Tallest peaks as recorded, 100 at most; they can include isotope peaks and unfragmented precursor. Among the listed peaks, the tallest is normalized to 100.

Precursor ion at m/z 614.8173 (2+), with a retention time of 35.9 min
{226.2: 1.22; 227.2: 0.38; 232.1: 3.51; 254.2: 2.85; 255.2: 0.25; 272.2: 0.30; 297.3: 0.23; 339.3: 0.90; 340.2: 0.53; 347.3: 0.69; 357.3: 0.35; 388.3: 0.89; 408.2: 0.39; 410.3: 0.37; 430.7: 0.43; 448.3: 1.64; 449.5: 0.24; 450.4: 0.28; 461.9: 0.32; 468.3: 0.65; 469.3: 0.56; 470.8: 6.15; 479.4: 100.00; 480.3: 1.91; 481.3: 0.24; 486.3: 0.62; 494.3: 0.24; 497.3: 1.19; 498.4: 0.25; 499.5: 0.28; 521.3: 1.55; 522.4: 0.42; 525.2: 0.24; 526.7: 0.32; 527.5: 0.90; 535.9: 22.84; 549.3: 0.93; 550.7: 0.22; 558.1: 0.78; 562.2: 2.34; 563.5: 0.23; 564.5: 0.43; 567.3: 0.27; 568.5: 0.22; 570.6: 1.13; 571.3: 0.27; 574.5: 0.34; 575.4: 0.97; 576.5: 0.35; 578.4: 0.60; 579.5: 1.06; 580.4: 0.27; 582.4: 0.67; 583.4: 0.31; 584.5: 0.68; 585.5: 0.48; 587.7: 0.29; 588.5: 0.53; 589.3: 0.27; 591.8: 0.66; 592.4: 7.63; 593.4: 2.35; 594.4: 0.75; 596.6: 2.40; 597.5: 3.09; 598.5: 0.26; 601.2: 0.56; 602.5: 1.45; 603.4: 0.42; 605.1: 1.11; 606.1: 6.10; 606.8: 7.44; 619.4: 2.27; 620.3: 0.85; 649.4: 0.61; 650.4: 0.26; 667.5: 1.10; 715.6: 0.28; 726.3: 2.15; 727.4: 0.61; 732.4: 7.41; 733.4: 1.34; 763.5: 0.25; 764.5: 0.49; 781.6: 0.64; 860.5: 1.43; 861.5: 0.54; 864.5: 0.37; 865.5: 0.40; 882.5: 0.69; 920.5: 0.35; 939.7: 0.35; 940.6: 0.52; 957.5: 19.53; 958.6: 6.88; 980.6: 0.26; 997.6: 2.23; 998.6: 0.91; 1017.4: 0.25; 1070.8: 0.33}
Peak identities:
  232.1 y2
  254.2 b3-H2O
  479.4 y9++ or b5-H2O
  535.9 y10++
  562.2 y5
  592.4 b6-H2O
  606.1 precursor-H2O++
  619.4 y6
  620.3 y6 M+1
  732.4 y7
  733.4 y7 M+1
  957.5 y9
  958.6 y9 M+1
  997.6 b10
  998.6 b10 M+1
Leading candidate: ASLPQLGNTDGR
Reliability: 99%
Intensity explained: 73% | Bond coverage: 6 of 11 | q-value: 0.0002 | From protein: Phosphoribosylformylglycinamidine synthase subunit PurQ (purQ, A0A558G9B9) | Residues whose order the peaks leave open: A1-S2, P4-Q5, N8-D10, G11-R12

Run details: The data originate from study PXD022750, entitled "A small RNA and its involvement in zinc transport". Source organism: Haloferax volcanii. Cells lysed by sonication; cytosolic and membrane fractions separated by ultracentrifugation; 20 µg protein by 1D SDS-PAGE, 10 gel slices, in-gel trypsin digestion; C18 nano-LC (EASY-nLC II), 86 min gradient, LTQ Orbitrap Velos Pro, label-free. Cleaved with trypsin. These are CID spectra acquired on LTQ Orbitrap Velos. Low-resolution MS/MS; allow 0.5 m/z on fragment masses.